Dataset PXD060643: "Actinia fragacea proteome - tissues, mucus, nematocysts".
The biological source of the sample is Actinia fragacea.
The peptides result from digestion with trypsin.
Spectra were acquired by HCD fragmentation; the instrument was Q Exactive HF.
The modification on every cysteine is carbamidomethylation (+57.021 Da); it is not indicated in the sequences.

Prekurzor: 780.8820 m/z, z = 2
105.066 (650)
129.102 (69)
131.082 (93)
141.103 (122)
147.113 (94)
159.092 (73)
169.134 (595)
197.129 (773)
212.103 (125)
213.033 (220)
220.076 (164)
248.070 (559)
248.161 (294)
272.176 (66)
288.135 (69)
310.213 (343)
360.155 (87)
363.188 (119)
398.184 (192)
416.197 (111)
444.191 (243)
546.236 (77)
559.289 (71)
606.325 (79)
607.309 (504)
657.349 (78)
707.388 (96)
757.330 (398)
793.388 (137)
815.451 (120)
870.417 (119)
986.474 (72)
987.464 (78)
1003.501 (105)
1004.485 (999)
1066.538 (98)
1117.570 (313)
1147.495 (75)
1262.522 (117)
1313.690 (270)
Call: SCPVLPNWPFN(+0.98)TK (prob. 0.99)
Mods: deamidation on N11; Chemical formula: C72H105N17O20S; Calculated mass: 1559.7443 Da; Precursor mass error: +3.3 ppm; Bond coverage: 8 of 12
Explained peaks:
  147.113 y1
  248.161 y2
  363.188 y3
  607.309 y5
  793.388 y6
  1004.485 y8
  1117.570 y9
  559.289 y9 2+
  1313.690 y11
  657.349 y11 2+
  248.070 b2
  444.191 b4
  129.102 y1-H2O
  986.474 y8-H2O
  987.464 y8-NH3
  220.076 a2
  416.197 a4
  169.134 int(PV-CO)
  197.129 int(PV)
  212.103 int(PN)
  310.213 int(PVL)
  360.155 int(PFN(+0.98))
  398.184 int(PNW)
  546.236 int(WPFN(+0.98))
  707.388 int(PVLPNW)
  757.330 int(PNWPFN(+0.98))
  159.092 immonium W